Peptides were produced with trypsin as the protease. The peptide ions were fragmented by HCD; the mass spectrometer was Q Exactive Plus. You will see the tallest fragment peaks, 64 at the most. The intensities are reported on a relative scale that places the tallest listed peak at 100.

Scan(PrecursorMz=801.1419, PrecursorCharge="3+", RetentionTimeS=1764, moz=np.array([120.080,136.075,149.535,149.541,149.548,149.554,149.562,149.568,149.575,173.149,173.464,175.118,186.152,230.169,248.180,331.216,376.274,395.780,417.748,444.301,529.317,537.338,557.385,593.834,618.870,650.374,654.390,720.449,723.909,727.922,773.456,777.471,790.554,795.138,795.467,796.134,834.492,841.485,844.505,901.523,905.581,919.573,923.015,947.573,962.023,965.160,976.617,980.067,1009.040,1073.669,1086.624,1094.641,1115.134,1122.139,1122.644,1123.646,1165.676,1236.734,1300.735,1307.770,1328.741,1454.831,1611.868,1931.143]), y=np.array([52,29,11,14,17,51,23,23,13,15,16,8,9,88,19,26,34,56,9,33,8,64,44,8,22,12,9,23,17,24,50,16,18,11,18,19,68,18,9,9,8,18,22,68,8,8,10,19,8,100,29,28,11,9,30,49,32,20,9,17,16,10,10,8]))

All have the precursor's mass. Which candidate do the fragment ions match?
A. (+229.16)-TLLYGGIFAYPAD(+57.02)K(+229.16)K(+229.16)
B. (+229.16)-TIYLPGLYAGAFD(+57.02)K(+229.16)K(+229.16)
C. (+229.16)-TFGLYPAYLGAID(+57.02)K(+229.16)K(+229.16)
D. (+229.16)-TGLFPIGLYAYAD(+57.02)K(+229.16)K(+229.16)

(+229.16)-TLLYGGIFAYPAD(+57.02)K(+229.16)K(+229.16), candidate A.

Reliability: 90%
Ion assignments:
1073.669	y5
230.169	whole tag
947.573	b7
834.492	b6
537.338	y5++
120.080	imm. F
557.385	b3
376.274	y1
444.301	b2
1165.676	b9
136.075	imm. Y
1094.641	b8
331.216	b1
727.922	y8++
720.449	b4
618.870	y6++
923.015	y12++
1236.734	y6
919.573	a7
795.467	precursor-NH3+++
841.485	y11++
1307.770	y7
1328.741	b10
777.471	b5
795.138	precursor-H2O+++
976.617	y4
1454.831	y8
654.390	y7++
905.581	y3